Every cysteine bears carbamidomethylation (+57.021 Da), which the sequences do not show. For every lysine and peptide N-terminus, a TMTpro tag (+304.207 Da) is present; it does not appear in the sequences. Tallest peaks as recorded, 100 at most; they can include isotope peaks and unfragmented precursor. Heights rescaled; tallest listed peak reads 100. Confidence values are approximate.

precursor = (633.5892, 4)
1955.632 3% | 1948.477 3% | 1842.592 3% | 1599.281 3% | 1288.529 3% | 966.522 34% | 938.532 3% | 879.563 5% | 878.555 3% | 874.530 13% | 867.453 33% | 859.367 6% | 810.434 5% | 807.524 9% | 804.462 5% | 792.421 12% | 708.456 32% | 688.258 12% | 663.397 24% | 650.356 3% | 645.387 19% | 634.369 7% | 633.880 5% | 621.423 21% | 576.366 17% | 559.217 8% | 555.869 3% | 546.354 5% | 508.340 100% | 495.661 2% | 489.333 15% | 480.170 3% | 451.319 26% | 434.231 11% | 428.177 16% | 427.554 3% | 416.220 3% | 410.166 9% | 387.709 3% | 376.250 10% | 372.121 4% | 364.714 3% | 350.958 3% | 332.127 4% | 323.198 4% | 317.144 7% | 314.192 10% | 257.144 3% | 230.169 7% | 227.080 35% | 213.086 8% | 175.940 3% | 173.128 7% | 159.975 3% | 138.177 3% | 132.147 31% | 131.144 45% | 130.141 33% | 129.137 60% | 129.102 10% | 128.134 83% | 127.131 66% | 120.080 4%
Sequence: ALSSM[Oxidation]GVPDSQMEAVSLGK (confidence 0.99)
PTMs: oxidation on M5
Chemical formula: C95[13C]14H185N23[15N]4O36S2
Calculated mass: 2530.3268 Da
Precursor mass error: +0.4 ppm
Bonds covered: 13 of 18
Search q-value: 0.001
Stretches of unproven order: P8-E13
Fragment annotation:
508.340  y(2)
128.134  tag reporter
127.131  tag reporter
129.137  tag reporter
131.144  tag reporter
966.522  b(7)
130.141  tag reporter
867.453  b(6)
708.456  y(4)
132.147  tag reporter
451.319  y(1)
663.397  b(4)
621.423  y(3)
645.387  b(4)-H2O
576.366  b(3)
428.177  internal PDSQ
489.333  b(2)
792.421  b(5)-H2O
688.258  internal PDSQME
376.250  b(1)
807.524  y(5)
213.086  internal PD
559.217  internal PDSQM
810.434  b(5)
332.127  internal MEA
938.532  a(7)
878.555  y(6)

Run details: Protease for the digest: trypsin. The instrument was Orbitrap Exploris 480. Peaks come from MaxQuant's processed lists, in which most multiply charged fragments are given as 1+.